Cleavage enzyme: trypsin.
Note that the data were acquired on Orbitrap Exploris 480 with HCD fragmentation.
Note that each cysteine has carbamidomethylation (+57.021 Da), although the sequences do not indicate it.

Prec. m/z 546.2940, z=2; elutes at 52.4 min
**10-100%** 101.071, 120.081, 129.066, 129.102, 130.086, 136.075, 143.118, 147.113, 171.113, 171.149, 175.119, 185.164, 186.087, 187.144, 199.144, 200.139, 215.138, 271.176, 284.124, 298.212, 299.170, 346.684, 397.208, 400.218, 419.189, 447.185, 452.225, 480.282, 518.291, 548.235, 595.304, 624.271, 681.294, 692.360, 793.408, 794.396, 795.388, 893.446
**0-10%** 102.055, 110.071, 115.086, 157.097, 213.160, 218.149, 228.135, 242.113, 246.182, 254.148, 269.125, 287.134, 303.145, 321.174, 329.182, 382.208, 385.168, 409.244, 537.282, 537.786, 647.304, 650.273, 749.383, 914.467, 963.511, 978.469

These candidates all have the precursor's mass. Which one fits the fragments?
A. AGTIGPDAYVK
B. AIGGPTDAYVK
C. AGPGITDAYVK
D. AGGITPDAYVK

AGGITPDAYVK, labeled D.

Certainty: fairly confident, 90%
Annotation:
101.071 a2
129.066 b2
129.102 y1-H2O
130.086 y1-NH3
136.075 imm(Y)
147.113 y1
186.087 b3
228.135 internal GGI
246.182 y2
271.176 a4
284.124 internal PDA
299.170 b4
329.182 internal GGIT
346.684 y6++
382.208 b5-H2O
385.168 internal TPDA
397.208 y7++
400.218 b5
409.244 y3
447.185 internal PDAY
480.282 y4
537.282 prec-H2O++
537.786 prec-H2O++ iso1
595.304 y5
692.360 y6
793.408 y7
963.511 y9
Further peaks fit a co-eluting peptide: VVVIGGDNYR/2 at m/z 546.30, with y1 175.119, b2 199.144, b3 298.212, y3 452.225, y5 624.271, y6 681.294, y8 893.446